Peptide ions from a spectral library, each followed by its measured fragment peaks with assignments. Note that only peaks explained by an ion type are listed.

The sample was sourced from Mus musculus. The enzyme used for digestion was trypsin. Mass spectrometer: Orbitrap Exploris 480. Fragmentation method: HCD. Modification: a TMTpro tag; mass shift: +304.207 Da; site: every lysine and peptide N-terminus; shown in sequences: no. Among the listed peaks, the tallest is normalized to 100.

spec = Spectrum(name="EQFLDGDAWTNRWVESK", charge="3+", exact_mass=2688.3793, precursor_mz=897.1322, MZ=[120.082,159.092,276.135,305.215,406.263,434.258,451.322,534.323,538.355,562.318,667.398,681.393,709.388,766.467,790.933,794.478,822.473,876.956,934.470,937.499,952.548,1076.528,1091.620,1109.550,1128.573,1180.587,1323.733,1580.864,1752.906,1867.928,1981.011], rel=[14,27,7,61,17,86,80,9,39,64,38,28,74,18,100,12,49,89,28,83,24,7,7,40,6,14,8,16,20,17,6], assignment=["immonium F","immonium W","internal-QF","whole tag","a1","b1","y1","a2","y2","b2","y3","a3","b3","y4","y10(2+)","a4","b4","y12(2+)","y13(2+)","b5","y5","b15(2+)","y6-17","b7","y16(2+)","b8","y8","y10","y12","y13","y14"])
Conf.: 90%

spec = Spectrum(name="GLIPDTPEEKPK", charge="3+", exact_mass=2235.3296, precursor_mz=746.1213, MZ=[213.088,227.103,296.125,305.215,314.136,356.146,362.237,447.327,451.321,475.322,490.843,530.365,540.233,548.375,555.365,560.412,562.354,588.407,668.413,669.275,718.937,788.452,800.488,815.974,824.977,844.994,901.536,980.681,1109.724,1256.676,1335.816,1436.867,1648.947], rel=[9,3,2,27,7,4,28,23,19,100,5,7,3,98,6,23,5,95,15,3,12,10,27,2,15,5,9,6,3,3,5,3,8], assignment=["internal-PD","internal-PE","internal-PDT-18","whole tag","internal-PDT","internal-PEE","b1","a2","y1","b2","y3(2+)","y2-18","internal-PDTPE","y2","y4(2+)","a3","internal-EK","b3","y6(2+)","internal-PDTPEE","y7(2+)","internal-PEEK","b5","y9-18(2+)","y9(2+)","b10(2+)","b6","y3","y4","b9","y6","y7","y9"])
Conf.: 99%

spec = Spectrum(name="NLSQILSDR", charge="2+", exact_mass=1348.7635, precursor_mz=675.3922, MZ=[112.088,158.093,175.120,273.120,290.147,305.215,360.153,377.179,419.258,490.264,504.349,532.345,601.366,619.376,729.427,747.437,818.441,860.522,931.526], rel=[6,14,100,5,6,61,5,6,11,6,5,13,5,9,5,25,10,11,11], assignment=["immonium R-17","y1-17","y1","y2-17","y2","whole tag","y3-17","y3","b1","y4","a2","b2","b3-18","b3","b4-18","b4","y7","b5","y8"])
Conf.: 99%

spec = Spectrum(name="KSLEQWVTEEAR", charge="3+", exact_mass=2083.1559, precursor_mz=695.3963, MZ=[102.056,112.088,158.093,159.092,175.120,229.130,246.157,305.215,369.263,375.200,412.779,469.322,504.243,533.843,597.873,605.292,690.914,704.361,740.446,855.490,890.441,1001.472,1018.499,1147.543,1260.620,1347.659], rel=[5,10,20,15,100,10,76,37,7,20,8,6,9,19,48,29,24,21,7,5,22,7,29,13,10,30], assignment=["immonium E","immonium R-17","y1-17","immonium W","y1","y2-17","y2","whole tag","b1(2+)","y3","b2(2+)","b3(2+)","y4","b4(2+)","b5(2+)","y5","b6(2+)","y6","b7(2+)","b9(2+)","y7","y8-17","y8","y9","y10","y11"])
Conf.: 99%

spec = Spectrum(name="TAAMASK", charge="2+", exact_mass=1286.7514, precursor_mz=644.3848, MZ=[274.123,305.215,378.268,406.263,449.306,451.321,459.290,477.301,520.344,530.328,538.354,548.339,591.382,609.392,651.385,661.371,679.380,722.424,740.434,750.418,809.455,811.471,819.440,837.451,882.509], rel=[3,44,13,60,11,45,9,65,21,3,59,100,3,52,14,2,89,9,34,52,5,30,4,24,21], assignment=["internal-AAM","whole tag","a1","b1","a2","y1","b2-18","b2","a3","b3-18","y2","b3","y3-18","y3","a4","b4-18","b4","y4-18","y4","b5","a6","y5","b6-18","b6","y6"])
Conf.: 99%

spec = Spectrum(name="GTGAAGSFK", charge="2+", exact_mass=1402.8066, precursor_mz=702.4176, MZ=[120.081,305.214,334.242,362.235,435.291,451.322,463.286,492.312,502.298,520.308,563.350,591.346,598.392,634.388,662.384,667.414,685.425,691.412,693.410,719.405,724.435,742.447,778.444,788.427,806.438,813.484,884.524,925.513,935.496,941.543,953.506,1042.591], rel=[3,61,3,36,11,81,27,3,3,48,36,100,58,23,75,3,36,3,13,54,5,87,22,24,70,69,17,28,18,31,33,28], assignment=["immonium F","whole tag","a1","b1","a2","y1","b2","a3","b3-18","b3","a4","b4","y2","a5","b5","y3-18","y3","a6","precursor-18(2+)","b6","y4-18","y4","a7","b7-18","b7","y5","y6","a8","b8-18","y7","b8","y8"])
Conf.: 99%